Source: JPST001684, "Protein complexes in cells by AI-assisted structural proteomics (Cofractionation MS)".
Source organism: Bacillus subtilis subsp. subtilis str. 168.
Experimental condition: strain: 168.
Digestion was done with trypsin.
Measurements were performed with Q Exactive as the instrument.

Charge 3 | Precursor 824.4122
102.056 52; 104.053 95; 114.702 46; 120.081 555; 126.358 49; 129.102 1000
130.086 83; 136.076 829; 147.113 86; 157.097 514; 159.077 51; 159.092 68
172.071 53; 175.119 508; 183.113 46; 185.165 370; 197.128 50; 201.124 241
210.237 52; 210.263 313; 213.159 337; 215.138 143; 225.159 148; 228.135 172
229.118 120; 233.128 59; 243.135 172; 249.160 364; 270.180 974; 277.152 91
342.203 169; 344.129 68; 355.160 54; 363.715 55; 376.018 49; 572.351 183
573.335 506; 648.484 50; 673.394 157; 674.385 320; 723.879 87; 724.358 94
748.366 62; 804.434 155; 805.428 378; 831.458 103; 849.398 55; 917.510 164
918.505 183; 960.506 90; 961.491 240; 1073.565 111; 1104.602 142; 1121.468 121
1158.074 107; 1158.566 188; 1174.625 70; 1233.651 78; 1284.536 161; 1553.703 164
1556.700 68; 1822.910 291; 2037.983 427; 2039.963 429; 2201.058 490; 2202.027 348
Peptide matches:
* GVIYSEFIDREEDIMTGIVQ[+0.9840]R (80%)
* GVIYSEFIDREEDIMTGIVQR selected as M+1 (5%)
Measured neutral mass: 2470.215 Da
Peaks accounted for (best match):
129.102  a(2)
270.180  b(3)
136.076  Y immonium
120.081  F immonium
157.097  b(2)
175.119  y(1)
573.335  y(5)
805.428  y(7)
185.165  internal-VI-CO
249.160  internal-IY-CO
2202.027  y(18)
213.159  internal-VI
674.385  y(6)
1822.910  y(15)
201.124  internal-ID-CO
1158.566  y(19)^2+i
918.505  y(8)
342.203  internal-IVQ[+0.9840]
1553.703  b(13)
229.118  internal-ID
1158.074  y(19)^2
104.053  M immonium
724.358  y(12)^2
277.152  internal-IY
102.056  E immonium
159.077  internal-TG